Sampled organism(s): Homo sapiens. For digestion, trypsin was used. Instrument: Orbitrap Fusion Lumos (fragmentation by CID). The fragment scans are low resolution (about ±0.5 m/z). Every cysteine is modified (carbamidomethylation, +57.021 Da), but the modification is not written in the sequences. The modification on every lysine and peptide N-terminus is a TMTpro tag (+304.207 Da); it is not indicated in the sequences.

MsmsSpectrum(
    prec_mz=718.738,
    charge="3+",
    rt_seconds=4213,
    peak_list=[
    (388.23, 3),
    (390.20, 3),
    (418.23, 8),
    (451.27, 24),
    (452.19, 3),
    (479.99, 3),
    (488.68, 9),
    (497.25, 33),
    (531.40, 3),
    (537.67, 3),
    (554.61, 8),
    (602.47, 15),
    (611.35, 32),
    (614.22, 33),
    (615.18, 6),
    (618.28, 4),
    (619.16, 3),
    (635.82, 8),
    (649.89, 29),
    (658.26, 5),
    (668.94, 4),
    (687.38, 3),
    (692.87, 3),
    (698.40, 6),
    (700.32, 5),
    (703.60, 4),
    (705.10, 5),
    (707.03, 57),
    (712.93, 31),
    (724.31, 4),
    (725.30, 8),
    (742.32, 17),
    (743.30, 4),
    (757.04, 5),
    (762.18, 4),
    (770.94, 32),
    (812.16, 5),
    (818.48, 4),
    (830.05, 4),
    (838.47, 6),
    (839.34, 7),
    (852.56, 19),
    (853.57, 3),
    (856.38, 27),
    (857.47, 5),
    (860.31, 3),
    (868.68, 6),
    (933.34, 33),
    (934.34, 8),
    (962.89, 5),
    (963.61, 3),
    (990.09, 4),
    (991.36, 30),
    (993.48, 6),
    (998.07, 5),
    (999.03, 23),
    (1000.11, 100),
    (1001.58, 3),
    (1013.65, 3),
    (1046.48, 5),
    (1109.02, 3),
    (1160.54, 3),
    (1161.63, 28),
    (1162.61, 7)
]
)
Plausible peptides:
- LLSSLDIDHNQYK, 99%
Modified residues: only the fixed ones
Share of listed intensity explained: 63%
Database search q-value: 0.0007
Neutral mass: 2153.192 Da
Residues the ladder does not order: S4-L5
Assignments: 451.27 [y1]; 614.22 [y2]; 742.32 [y3]; 856.38 [y4]; 993.48 [y5]; 497.25 [y5++]; 611.35 [y7++]; 668.94 [y8++]; 418.23 [b1]; 531.40 [b2]; 618.28 [b3]; 818.48 [b5]; 933.34 [b6]; 1046.48 [b7]; 1161.63 [b8]; 649.89 [b9++]; 707.03 [b10++]; 770.94 [b11++]; 852.56 [b12++]; 724.31 [y3-H2O]; 839.34 [y4-NH3]; 602.47 [y7-H2O++]; 687.38 [b4-H2O]; 390.20 [a1]; 712.93 [precursor-H2O+++]; 452.19 [y1 isotope]; 615.18 [y2 isotope]; 743.30 [y3 isotope]; 857.47 [y4 isotope]; 934.34 [b6 isotope]; 1162.61 [b8 isotope]